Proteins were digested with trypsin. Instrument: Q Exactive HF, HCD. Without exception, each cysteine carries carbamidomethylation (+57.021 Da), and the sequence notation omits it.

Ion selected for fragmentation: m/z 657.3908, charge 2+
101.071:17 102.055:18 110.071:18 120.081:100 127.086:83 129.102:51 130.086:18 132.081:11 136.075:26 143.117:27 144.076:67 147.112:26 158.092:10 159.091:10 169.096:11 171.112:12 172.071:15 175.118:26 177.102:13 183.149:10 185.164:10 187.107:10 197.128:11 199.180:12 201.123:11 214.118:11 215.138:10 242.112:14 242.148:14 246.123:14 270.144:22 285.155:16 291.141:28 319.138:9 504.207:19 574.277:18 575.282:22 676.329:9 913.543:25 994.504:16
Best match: SSLLGASLTLPVR [60%] or TILRALNQGSLK [10%]
More than one sequence is compatible with the scan.
Annotation for the first candidate: y1-17 = 158.092, y1 = 175.118, b3-18 = 270.144, y9 = 913.543